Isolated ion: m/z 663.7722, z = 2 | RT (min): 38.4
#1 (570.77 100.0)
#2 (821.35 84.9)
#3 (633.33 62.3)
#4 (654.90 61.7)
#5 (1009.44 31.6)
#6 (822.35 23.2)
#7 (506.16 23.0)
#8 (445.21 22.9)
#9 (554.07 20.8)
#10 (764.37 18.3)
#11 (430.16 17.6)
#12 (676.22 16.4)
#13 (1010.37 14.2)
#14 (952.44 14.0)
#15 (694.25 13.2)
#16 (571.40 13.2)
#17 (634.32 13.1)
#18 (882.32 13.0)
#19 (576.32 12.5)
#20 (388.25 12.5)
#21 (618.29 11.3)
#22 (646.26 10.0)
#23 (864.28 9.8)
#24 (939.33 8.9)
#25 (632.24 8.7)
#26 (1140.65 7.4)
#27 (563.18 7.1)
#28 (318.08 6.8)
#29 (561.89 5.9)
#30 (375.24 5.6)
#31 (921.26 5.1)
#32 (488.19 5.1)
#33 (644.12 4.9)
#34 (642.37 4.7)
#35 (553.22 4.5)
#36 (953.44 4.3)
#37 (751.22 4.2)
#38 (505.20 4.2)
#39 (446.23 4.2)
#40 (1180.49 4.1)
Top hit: GEMGMGMGMGGPSK
Reliability: very high
Mods: none | Intensity explained: 87% | Bond coverage: 10 of 13 | Source protein: Uncharacterized protein (BAE27_14385, A0A1E7YT89) | Residues: 31-44 | Organism: Acidithiobacillus caldus
Marked peaks:
* 388.25 = y_4
* 445.21 = y_5
* 576.32 = y_6
* 633.33 = y_7
* 764.37 = y_8
* 821.35 = y_9
* 952.44 = y_10
* 1009.44 = y_11
* 505.20 = y_11++
* 1140.65 = y_12
* 570.77 = y_12++
* 318.08 = b_3
* 375.24 = b_4
* 506.16 = b_5
* 563.18 = b_6
* 694.25 = b_7
* 751.22 = b_8
* 882.32 = b_9
* 939.33 = b_10
* 1180.49 = b_13
* 561.89 = y_12-H2O++
* 488.19 = b_5-H2O
* 676.22 = b_7-H2O
* 864.28 = b_9-H2O
* 921.26 = b_10-H2O
* 654.90 = precursor-H2O++
* 446.23 = y_5 isotope
* 634.32 = y_7 isotope
* 822.35 = y_9 isotope
* 953.44 = y_10 isotope
* 1010.37 = y_11 isotope

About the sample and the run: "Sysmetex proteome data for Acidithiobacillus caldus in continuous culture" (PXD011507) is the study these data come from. Species sampled: Acidithiobacillus caldus. Sample conditions: strain: DSM 8584; genome: GCF_000175575.2; setting: axenic continuous culture, 38 °C; medium: Mackintosh basal salt medium with 5 mM potassium tetrathionate, pH 2.0. The digesting enzyme was trypsin. Note that the data were acquired on LTQ Orbitrap Elite with CID fragmentation. Fragment tolerance: 0.5 m/z.